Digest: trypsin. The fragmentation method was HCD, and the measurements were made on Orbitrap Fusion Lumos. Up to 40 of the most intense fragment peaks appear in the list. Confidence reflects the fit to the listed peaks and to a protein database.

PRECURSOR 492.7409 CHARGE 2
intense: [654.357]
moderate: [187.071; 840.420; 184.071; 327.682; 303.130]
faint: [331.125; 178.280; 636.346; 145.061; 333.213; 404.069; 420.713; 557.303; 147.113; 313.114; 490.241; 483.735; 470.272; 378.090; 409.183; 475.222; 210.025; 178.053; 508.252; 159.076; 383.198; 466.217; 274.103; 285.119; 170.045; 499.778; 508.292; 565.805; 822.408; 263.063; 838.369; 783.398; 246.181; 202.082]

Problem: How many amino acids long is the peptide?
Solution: It contains 10 residues.

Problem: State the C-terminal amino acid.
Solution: Lysine [K].

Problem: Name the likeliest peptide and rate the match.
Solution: GSGEPSHSVK
Reliability: secure

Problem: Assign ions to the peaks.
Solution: 147.113: y1, 246.181: y2, 333.213: y3, 470.272: y4, 557.303: y5, 654.357: y6, 327.682: y6^2, 783.398: y7, 840.420: y8, 420.713: y8^2, 145.061: b2, 202.082: b3, 331.125: b4, 838.369: b9, 636.346: y6-H2O, 383.198: y7-H2O^2, 822.408: y8-H2O, 184.071: b3-H2O, 313.114: b4-H2O, 303.130: a4, 483.735: precursor-H2O^2, 159.076: internal-GE-CO, 187.071: internal-GE, 274.103: internal-SGE, 409.183: internal-PSHS, 508.252: internal-PSHSV

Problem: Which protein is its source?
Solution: Arginyl-tRNA--protein transferase 1 (ATE1, O95260, Homo sapiens), residues 178 to 187.

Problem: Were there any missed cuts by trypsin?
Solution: It has none.